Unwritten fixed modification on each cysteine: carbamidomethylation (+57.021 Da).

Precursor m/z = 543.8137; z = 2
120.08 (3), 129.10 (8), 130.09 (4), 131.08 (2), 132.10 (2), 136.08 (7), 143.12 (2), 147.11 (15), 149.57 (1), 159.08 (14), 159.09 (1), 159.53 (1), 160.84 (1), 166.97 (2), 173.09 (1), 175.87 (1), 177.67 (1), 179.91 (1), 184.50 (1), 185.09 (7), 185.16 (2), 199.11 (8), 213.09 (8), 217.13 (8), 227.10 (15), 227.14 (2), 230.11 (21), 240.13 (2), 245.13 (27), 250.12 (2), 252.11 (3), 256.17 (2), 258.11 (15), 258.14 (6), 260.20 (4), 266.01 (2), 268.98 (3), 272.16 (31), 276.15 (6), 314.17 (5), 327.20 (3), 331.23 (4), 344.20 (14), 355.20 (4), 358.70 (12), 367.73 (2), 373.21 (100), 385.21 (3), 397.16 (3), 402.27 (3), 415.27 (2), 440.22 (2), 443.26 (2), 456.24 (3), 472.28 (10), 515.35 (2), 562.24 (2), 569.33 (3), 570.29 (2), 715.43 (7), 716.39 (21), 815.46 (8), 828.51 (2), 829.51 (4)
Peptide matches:
1. TGIVPFVPEK 99%
Theoretical neutral mass: 1085.6121 Da; Share of listed intensity explained: 69%; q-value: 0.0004; Measured neutral mass: 1085.613 Da
Annotated peaks: {"y(1)": 147.11, "y(2)": 276.15, "y(3)": 373.21, "y(4)": 472.28, "y(6)": 716.39, "y(6)^2": 358.70, "y(7)": 815.46, "b(2)": 159.08, "b(3)": 272.16, "y(1)-18": 129.10, "y(1)-17": 130.09, "y(2)-18": 258.14, "y(3)-18": 355.20, "a(2)": 131.08, "int PE-28": 199.11, "int PF-28": 217.13, "int PE": 227.10, "int PF": 245.13, "int VPF": 344.20, "int VPFV": 443.26, "int PFVPE": 570.29, "F immonium": 120.08}

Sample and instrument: Digestion enzyme: trypsin. Spectrometer: Orbitrap Fusion.